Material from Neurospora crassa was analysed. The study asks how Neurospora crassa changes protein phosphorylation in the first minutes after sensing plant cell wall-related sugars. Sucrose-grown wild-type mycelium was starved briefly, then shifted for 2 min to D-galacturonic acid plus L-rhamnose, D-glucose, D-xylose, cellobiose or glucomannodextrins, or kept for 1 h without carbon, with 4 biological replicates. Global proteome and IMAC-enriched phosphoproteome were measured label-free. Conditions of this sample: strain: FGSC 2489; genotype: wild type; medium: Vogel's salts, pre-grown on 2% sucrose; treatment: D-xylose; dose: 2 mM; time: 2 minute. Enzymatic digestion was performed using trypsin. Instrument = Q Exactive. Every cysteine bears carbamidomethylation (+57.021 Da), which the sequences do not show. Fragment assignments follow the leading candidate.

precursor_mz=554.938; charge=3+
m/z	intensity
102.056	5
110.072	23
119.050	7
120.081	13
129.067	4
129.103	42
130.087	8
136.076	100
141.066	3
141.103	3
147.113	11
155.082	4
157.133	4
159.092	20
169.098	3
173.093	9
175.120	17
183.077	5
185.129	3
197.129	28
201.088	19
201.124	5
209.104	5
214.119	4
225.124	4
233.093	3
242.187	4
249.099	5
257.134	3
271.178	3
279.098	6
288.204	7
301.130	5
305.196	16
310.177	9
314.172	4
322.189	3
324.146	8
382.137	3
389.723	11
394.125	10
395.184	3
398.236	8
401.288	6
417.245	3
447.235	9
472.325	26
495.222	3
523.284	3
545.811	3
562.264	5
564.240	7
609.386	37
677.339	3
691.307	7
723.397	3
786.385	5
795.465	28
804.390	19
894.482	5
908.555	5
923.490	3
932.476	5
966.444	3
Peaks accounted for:
147.113 → y1
310.177 → y2
447.235 → y3
562.264 → y4
691.307 → y5
804.390 → y6
932.476 → y7
523.284 → y8 2+
225.124 → b2
129.103 → y1-H2O
130.087 → y1-NH3
786.385 → y6-H2O
197.129 → a2
382.137 → internal-EDH
394.125 → internal-YDD
495.222 → internal-LEDH
102.056 → imm E
110.072 → imm H
136.076 → imm Y
Leading candidate: (-17.03)-QLYDDLKLEDHYK, probability 99%
Modified residues: cyclisation to pyroglutamate on the N-terminus
Chemical formula: C76H111N17O25
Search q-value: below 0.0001
From protein: Farnesyl pyrophosphate synthase (fpp, Q92250)
Order taken from the database: Q1-L2, Y3-D5